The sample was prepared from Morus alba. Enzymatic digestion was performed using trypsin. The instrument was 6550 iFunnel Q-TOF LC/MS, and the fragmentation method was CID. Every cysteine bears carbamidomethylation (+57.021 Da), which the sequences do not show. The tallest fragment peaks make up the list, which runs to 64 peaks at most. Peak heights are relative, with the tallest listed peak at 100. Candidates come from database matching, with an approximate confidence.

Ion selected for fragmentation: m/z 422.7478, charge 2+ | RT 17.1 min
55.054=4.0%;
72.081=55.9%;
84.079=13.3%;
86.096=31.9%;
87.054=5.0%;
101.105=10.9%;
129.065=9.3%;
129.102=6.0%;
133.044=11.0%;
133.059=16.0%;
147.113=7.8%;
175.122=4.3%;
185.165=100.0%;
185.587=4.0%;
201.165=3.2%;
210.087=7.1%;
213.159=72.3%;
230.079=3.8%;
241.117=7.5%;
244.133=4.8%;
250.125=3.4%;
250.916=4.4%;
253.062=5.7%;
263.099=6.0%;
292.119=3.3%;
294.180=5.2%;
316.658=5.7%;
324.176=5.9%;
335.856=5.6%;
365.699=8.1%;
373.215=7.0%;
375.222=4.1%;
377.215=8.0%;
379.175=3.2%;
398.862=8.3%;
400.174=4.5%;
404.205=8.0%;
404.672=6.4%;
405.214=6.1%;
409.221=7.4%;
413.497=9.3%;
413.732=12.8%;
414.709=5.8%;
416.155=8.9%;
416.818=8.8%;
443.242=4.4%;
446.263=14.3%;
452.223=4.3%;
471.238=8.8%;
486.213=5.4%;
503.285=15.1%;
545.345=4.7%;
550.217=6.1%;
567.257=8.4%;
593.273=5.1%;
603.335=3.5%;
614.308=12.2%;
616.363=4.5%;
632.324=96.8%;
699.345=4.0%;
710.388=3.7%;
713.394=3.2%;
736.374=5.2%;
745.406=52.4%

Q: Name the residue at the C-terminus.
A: K, that is, lysine.

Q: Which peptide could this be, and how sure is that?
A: VLEVEQK 0.85

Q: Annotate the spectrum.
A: y1 at 147.113, y4 at 503.285, y5 at 632.324, y6 at 745.406, y6²⁺ at 373.215, b2 at 213.159, y1-H2O at 129.102, y5-H2O at 614.308, a2 at 185.165, p-H2O²⁺ at 413.732, imm. V at 72.081, imm. L/I at 86.096

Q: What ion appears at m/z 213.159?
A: It is b2 at m/z 213.159: the first 2 residues (VL), charge 1+.

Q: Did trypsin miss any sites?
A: Count: 0.

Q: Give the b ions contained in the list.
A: b2.

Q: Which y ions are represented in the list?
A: y1, y4, y5 and y6.